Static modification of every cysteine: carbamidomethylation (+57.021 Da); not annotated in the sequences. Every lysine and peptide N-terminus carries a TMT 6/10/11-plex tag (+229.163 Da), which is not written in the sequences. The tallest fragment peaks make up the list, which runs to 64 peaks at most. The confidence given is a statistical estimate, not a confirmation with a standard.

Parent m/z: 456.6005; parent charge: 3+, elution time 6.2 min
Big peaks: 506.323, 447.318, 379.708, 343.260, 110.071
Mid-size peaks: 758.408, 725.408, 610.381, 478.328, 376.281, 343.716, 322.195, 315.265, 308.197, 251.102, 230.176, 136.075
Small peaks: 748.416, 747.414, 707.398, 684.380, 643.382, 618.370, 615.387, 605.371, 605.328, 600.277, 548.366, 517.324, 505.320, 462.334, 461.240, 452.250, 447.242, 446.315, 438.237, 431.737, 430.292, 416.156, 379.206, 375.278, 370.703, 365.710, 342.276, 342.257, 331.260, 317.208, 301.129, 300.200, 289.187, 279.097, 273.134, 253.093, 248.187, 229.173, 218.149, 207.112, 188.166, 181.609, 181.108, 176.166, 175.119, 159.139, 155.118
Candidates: {"LYHDYAK": "99%"}
Modified residues: only the fixed ones | Formula: C59[13C]8H100N12[15N]2O16 | Calculated monoisotopic mass: 1366.7651 Da | Intensity explained: 77% | Bond coverage: 6 of 6 | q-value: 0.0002 | Protein match: Uronate isomerase (uxaC, Q8XAI7) | Protein's organism: Escherichia coli | Measured neutral mass: 1366.780 Da | Order not shown by the fragments: none
Peak annotations:
m/z 110.071: immonium H
m/z 136.075: immonium Y
m/z 251.102: int DY-CO
m/z 253.093: int HD
m/z 279.097: int DY
m/z 315.265: a1
m/z 322.195: b3 2+
m/z 343.260: b1
m/z 370.703: b4-H2O 2+
m/z 376.281: y1
m/z 379.708: b4 2+
m/z 430.292: y2-NH3
m/z 431.737: y5 2+
m/z 447.318: y2
m/z 461.240: b5 2+
m/z 478.328: a2
m/z 506.323: b2
m/z 610.381: y3
m/z 615.387: a3
m/z 643.382: b3
m/z 707.398: y4-H2O
m/z 725.408: y4
m/z 758.408: b4

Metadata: Sample: Escherichia coli. Conditions of this sample: strain: DH5-alpha; material: cell lysate digest; medium: LB broth. The digestion used trypsin. Fragmentation was carried out by HCD, with Orbitrap Fusion as the instrument.